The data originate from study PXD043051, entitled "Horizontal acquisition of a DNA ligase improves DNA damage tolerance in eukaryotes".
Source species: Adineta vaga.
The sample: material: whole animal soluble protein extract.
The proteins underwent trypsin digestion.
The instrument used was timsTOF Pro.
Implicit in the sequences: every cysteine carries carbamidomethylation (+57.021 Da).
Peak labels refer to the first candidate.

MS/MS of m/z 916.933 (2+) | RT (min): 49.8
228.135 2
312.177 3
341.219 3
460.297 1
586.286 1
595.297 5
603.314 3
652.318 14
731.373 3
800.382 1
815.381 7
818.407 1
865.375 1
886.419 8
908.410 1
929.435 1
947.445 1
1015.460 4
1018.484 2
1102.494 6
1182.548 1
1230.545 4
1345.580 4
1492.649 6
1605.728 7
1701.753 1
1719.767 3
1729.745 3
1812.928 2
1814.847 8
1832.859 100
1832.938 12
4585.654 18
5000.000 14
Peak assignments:
228.14  b2
312.18  y2
341.22  b3
586.29  b5-NH3
595.30  y5
603.31  b5
652.32  y6
731.37  b6
815.38  y7
818.41  b7
886.42  y8
929.44  b8-H2O
947.45  b8
1015.46  y9
1018.48  b9
1102.49  y10
1230.55  y11
1345.58  y12
1492.65  y13
1605.73  y14
1701.75  y15-H2O
1719.77  y15
1832.86  precursor
Leading candidate: INLFDQSEAYGPADHR
Posterior probability: 99%
Modifications: none; Elemental formula: C80H117N23O27; Matched intensity: 75%; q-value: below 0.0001